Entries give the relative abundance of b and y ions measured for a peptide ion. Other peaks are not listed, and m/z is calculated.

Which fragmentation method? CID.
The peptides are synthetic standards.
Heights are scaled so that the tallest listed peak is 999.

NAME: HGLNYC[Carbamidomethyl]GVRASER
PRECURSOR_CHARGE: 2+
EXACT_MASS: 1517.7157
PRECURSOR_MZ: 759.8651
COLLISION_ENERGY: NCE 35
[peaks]
- 1344.611/999 = b12+
- 802.330/735 = b7+
- 462.231/326 = y4+
- 662.825/296 = y11++
- 717.400/260 = y6+
- 585.278/257 = b5+
- 745.309/240 = b6+
- 1215.569/215 = b11+
- 391.194/204 = y3+
- 1057.500/197 = b9+
- 901.398/197 = b8+
- 672.809/188 = b12++
- 934.452/158 = y8+
- 422.215/150 = b4+
- 774.422/124 = y7+
- 529.253/122 = b9++
- 549.261/119 = y9++
- 606.283/109 = y10++
- 618.332/90 = y5+
- 304.162/80 = y2+
- 359.204/66 = y6++
- 308.172/61 = b3+
- 1097.516/56 = y9+
- 564.772/38 = b10++
- 451.203/35 = b8++
- 373.158/29 = b6++
- 1128.537/29 = b10+
- 1211.559/17 = y10+

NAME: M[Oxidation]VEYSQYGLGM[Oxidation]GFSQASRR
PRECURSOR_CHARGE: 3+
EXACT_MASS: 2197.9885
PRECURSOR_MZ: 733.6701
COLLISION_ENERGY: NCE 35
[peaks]
- 976.950/999 = y17++
- 912.428/639 = y16++
- 830.897/266 = y15++
- 641.820/114 = y12++
- 723.351/95 = y13++
- 376.154/88 = b3+
- 787.381/79 = y14++
- 1026.484/68 = y18++
- 247.111/51 = b2+
- 556.767/35 = y10++
- 539.217/31 = b4+
- 917.371/12 = b7+
- 528.256/10 = y9++
- 626.249/10 = b5+
- 454.738/10 = y8++
- 613.309/8 = y11++
- 754.308/6 = b6+
- 1087.476/3 = b9+
- 309.178/3 = y5++
- 974.392/3 = b8+
- 1291.533/2 = b11+
- 704.380/2 = y6+
- 352.694/2 = y6++
- 1144.498/2 = b10+
- 489.289/1 = y4+
- 1282.632/1 = y12+
- 617.348/1 = y5+
- 1225.611/1 = y11+
- 418.252/1 = y3+
- 908.470/1 = y8+
- 426.228/1 = y7++
- 245.148/1 = y4++

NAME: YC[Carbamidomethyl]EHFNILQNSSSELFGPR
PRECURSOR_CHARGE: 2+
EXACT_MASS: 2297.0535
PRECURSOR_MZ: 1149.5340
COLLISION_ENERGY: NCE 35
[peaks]
- 1334.670/999 = y12+
- 964.398/617 = b7+
- 1221.586/569 = y11+
- 1561.797/554 = y14+
- 1093.527/525 = y10+
- 923.466/425 = y16++
- 979.484/386 = y9+
- 1077.482/384 = b8+
- 1205.541/339 = b9+
- 1709.722/299 = b14+
- 737.271/251 = b5+
- 1708.865/250 = y15+
- 1447.754/233 = y13+
- 851.314/219 = b6+
- 892.452/162 = y8+
- 590.203/158 = b4+
- 1319.584/135 = b10+
- 589.346/132 = y5+
- 1969.875/110 = b16+
- 805.420/103 = y7+
- 476.262/93 = y4+
- 1406.616/63 = b11+
- 1822.807/63 = b15+
- 1068.002/62 = y18++
- 718.388/61 = y6+
- 987.987/60 = y17++
- 329.193/30 = y3+
- 1493.648/28 = b12+
- 1845.924/18 = y16+
- 1580.680/18 = b13+
- 453.144/17 = b3+
- 911.907/11 = b15++
- 855.365/11 = b14++
- 1062.478/11 = b18++
- 1974.967/9 = y17+
- 603.274/6 = b9++
- 747.328/4 = b12++
- 985.441/4 = b16++
- 660.296/4 = b10++
- 324.101/2 = b2+
- 781.402/2 = y14++
- 724.381/2 = y13++
- 611.297/1 = y11++

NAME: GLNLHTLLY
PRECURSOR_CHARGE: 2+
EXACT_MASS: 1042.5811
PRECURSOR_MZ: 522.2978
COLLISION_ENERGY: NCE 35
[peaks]
- 862.515/999 = b8+
- 182.081/362 = y1+
- 749.430/315 = b7+
- 295.165/223 = y2+
- 431.761/219 = b8++
- 873.483/61 = y7+
- 535.299/44 = b5+
- 509.297/26 = y4+
- 646.356/22 = y5+
- 437.245/22 = y7++
- 759.440/14 = y6+
- 171.113/11 = b2+
- 375.219/11 = b7++
- 636.346/10 = b6+
- 285.156/9 = b3+
- 493.787/7 = y8++
- 398.240/7 = b4+
- 408.249/5 = y3+
- 318.677/1 = b6++
- 986.567/1 = y8+
- 268.153/1 = b5++

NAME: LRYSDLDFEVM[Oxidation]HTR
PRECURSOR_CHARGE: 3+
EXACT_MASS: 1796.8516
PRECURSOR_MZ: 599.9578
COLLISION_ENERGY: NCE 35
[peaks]
- 863.426/999 = b7+
- 468.224/763 = y7++
- 659.329/412 = y5+
- 582.279/403 = y9++
- 560.261/396 = y4+
- 635.315/331 = b5+
- 413.226/268 = y3+
- 1139.537/261 = b9+
- 788.372/231 = y6+
- 748.399/190 = b6+
- 1010.494/166 = b8+
- 330.168/163 = y5++
- 761.853/149 = b12++
- 570.272/144 = b9++
- 276.167/126 = y2+
- 505.751/122 = b8++
- 812.377/114 = b13++
- 525.737/89 = y8++
- 394.690/88 = y6++
- 935.440/80 = y7+
- 432.217/73 = b7++
- 764.840/44 = y12++
- 619.806/44 = b10++
- 1238.605/40 = b10+
- 693.324/34 = b11++
- 1385.641/31 = b11+
- 270.192/28 = b2+
- 280.634/28 = y4++
- 1050.467/23 = y8+
- 175.119/18 = y1+
- 520.288/17 = b4+
- 374.703/15 = b6++
- 207.116/10 = y3++
- 433.256/9 = b3+
- 639.793/5 = y10++
- 318.161/4 = b5++
- 217.132/4 = b3++
- 1522.699/1 = b12+

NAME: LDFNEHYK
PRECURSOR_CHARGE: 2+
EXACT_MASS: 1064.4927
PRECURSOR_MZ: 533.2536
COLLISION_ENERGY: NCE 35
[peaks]
- 419.198/999 = y6++
- 837.389/641 = y6+
- 476.712/390 = y7++
- 690.321/250 = y5+
- 952.416/188 = y7+
- 756.331/181 = b6+
- 310.176/181 = y2+
- 229.118/160 = b2+
- 919.394/122 = b7+
- 447.235/97 = y3+
- 576.278/94 = y4+
- 619.272/32 = b5+
- 376.187/24 = b3+
- 490.230/21 = b4+
- 345.664/8 = y5++
- 460.201/7 = b7++
- 288.642/1 = y4++

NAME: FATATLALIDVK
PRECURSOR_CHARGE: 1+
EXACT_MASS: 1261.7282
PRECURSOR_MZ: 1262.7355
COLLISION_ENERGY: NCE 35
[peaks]
- 771.497/999 = y7+
- 658.413/568 = y6+
- 587.376/375 = y5+
- 789.451/371 = b8+
- 1017.562/308 = b10+
- 902.535/262 = b9+
- 872.545/203 = y8+
- 676.366/186 = b7+
- 1116.630/145 = b11+
- 474.292/96 = y4+
- 1044.630/95 = y10+
- 605.329/84 = b6+
- 943.582/40 = y9+
- 492.245/22 = b5+
- 1115.667/18 = y11+
- 391.198/3 = b4+

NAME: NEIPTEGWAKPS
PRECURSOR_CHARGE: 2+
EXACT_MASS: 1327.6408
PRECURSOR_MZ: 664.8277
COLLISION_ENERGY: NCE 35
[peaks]
- 972.479/999 = y9+
- 357.177/501 = b3+
- 1126.553/342 = b10+
- 244.093/155 = b2+
- 1085.563/125 = y10+
- 203.103/120 = y2+
- 543.285/105 = y10++
- 998.458/80 = b9+
- 645.336/57 = y6+
- 331.198/52 = y3+
- 402.235/44 = y4+
- 927.421/41 = b8+
- 486.743/41 = y9++
- 588.314/23 = y5+
- 612.306/22 = b11++
- 684.320/22 = b6+
- 774.378/16 = y7+
- 875.426/14 = y8+
- 741.341/13 = b7+
- 555.277/8 = b5+
- 454.230/6 = b4+
- 563.780/5 = b10++
- 323.171/3 = y6++
- 607.806/2 = y11++
- 1214.605/1 = y11+
- 438.217/1 = y8++

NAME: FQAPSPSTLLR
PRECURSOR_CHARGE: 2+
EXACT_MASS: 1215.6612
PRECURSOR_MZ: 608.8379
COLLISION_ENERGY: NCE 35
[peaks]
- 870.504/999 = y8+
- 941.541/636 = y9+
- 276.134/415 = b2+
- 347.171/400 = b3+
- 471.274/233 = y9++
- 686.420/65 = y6+
- 435.756/33 = y8++
- 773.452/30 = y7+
- 531.256/19 = b5+
- 535.304/15 = y10++
- 1042.557/14 = b10+
- 444.224/11 = b4+
- 502.335/9 = y4+
- 288.203/8 = y2+
- 387.229/7 = y7++
- 929.473/7 = b9+
- 401.287/6 = y3+
- 589.367/5 = y5+
- 715.341/5 = b7+
- 816.389/4 = b8+
- 175.119/3 = y1+
- 1069.600/2 = y10+
- 628.309/2 = b6+
- 295.187/1 = y5++

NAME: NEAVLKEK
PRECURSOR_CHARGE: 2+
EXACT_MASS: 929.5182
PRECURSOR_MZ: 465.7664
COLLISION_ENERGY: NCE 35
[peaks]
- 687.440/999 = y6+
- 517.334/446 = y4+
- 244.093/410 = b2+
- 616.403/408 = y5+
- 315.130/371 = b3+
- 414.198/275 = b4+
- 408.745/166 = y7++
- 404.250/116 = y3+
- 784.420/96 = b7+
- 276.155/67 = y2+
- 527.282/55 = b5+
- 344.224/46 = y6++
- 816.483/36 = y7+
- 147.113/32 = y1+
- 392.714/24 = b7++
- 655.377/19 = b6+
- 259.171/10 = y4++
- 328.192/8 = b6++